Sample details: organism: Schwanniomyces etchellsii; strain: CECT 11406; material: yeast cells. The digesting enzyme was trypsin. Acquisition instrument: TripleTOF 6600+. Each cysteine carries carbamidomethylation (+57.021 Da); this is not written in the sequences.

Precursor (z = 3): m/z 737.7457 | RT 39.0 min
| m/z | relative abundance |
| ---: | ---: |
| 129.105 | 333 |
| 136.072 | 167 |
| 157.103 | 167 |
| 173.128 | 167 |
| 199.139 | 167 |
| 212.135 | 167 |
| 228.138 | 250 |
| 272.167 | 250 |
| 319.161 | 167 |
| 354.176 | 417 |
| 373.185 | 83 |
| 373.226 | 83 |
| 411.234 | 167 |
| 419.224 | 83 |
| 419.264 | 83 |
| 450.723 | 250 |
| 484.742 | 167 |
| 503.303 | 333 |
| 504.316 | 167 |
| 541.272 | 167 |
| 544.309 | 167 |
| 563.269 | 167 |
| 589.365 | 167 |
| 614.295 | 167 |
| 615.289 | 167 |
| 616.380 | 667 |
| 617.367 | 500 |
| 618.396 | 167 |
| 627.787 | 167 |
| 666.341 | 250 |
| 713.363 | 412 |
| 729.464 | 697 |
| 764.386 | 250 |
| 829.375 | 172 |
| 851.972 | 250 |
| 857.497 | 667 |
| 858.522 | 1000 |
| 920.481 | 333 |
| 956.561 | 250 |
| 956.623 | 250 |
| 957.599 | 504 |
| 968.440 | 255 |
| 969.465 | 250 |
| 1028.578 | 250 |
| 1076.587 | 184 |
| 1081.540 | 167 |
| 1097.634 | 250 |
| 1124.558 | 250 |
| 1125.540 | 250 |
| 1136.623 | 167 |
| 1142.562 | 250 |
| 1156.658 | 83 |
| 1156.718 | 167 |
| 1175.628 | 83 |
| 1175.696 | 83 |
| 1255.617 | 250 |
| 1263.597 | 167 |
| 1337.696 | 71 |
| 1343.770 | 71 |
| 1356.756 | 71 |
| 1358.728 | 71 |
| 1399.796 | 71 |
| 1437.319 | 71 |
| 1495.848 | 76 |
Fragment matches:
- 503.303: y4
- 616.380: y5
- 729.464: y6
- 1156.718: y10
- 1142.562: b11
- 1255.617: b12
- 1124.558: b11-H2O
- 1125.540: b11-NH3
- 1337.696: b13-NH3
- 129.105: a2
Likeliest peptide: GVPQQPYVDASIVQLIQTVR
Posterior probability: 90%
PTMs: none | Formula: C99H163N27O30 | Bond coverage: 6 of 19 | Observed mass: 2210.215 Da